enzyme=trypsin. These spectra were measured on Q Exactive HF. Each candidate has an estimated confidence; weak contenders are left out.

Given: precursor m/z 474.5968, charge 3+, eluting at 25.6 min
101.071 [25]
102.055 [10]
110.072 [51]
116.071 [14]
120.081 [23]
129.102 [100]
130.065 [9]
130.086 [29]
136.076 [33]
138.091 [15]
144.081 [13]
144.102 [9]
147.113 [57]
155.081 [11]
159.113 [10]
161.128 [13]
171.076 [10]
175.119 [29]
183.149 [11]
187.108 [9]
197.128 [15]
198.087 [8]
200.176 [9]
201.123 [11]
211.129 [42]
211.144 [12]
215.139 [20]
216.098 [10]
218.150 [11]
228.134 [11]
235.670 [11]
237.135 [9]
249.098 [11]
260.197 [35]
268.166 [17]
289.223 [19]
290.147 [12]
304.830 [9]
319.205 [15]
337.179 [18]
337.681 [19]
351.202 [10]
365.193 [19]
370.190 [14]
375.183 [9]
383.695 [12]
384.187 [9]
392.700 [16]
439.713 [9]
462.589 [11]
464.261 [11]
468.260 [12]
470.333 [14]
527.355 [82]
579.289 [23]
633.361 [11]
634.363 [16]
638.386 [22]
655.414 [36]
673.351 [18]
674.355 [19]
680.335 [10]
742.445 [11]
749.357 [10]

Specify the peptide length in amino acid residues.
13 amino acid residues.

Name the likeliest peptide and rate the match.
{"VQHVDTSQGPLLK": "99%"}

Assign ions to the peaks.
imm. Q (101.07) | imm. H (110.07) | y1-H2O (129.10) | y1-NH3 (130.09) | y1 (147.11) | b2 (228.13) | y4²⁺ (235.67) | y2 (260.20) | int. GPL (268.17) | b5²⁺ (290.15) | b3 (365.19) | b7-H2O²⁺ (375.18) | b7²⁺ (384.19) | b4 (464.26) | y4 (470.33) | y5 (527.36) | b5 (579.29) | y6-NH3 (638.39) | y6 (655.41) | b6 (680.34) | y7 (742.45) | b7-H2O (749.36)

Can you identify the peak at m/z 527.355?
The peak at m/z 527.355 is assigned to y5, which represents the last 5 residues (GPLLK), charge 1+.

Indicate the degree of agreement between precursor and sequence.
Referenced to the computed m/z of 474.5964, the error is +0.8 ppm.